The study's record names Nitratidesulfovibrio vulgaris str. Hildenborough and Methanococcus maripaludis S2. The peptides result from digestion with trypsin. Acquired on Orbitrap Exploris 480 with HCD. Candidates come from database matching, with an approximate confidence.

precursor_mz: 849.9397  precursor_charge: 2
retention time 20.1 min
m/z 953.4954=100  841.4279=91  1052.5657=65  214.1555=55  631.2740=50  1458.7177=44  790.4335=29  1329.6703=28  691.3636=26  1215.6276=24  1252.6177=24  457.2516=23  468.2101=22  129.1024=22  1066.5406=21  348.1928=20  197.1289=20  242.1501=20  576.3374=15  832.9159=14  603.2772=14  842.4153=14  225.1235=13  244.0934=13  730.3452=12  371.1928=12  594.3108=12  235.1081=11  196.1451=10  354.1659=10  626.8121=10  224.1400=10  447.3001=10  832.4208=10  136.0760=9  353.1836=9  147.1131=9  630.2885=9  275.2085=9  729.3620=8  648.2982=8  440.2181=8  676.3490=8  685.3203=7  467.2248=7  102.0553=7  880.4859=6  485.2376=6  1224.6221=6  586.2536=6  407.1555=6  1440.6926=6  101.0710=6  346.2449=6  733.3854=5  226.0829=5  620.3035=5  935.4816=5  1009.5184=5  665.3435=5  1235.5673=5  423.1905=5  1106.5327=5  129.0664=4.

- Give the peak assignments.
  457.2516 [y4], 594.3108 [y5], 1009.5184 [y9], 1066.5406 [y10], 1252.6177 [y11], 626.8121 [y11^2], 676.3490 [y12^2], 235.1081 [b2], 348.1928 [b3], 1224.6221 [b11-H2O], 841.4279 [prec-NH3^2], 101.0710 [Q immonium], 102.0553 [E immonium], 136.0760 [Y immonium]

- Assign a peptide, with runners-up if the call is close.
  YALVWGESAKHPGQR
Posterior probability: 0.99
Apparently also in the isolation window: QIENYVYVDETAKK (2+, m/z 850.43): 147.1131 [y1], 242.1501 [b2], 275.2085 [y2], 346.2449 [y3], 371.1928 [b3], 485.2376 [b4], 576.3374 [y5], 648.2982 [b5], 691.3636 [y6], 790.4335 [y7], 953.4954 [y8], 1052.5657 [y9], 1215.6276 [y10], 1329.6703 [y11], 1458.7177 [y12]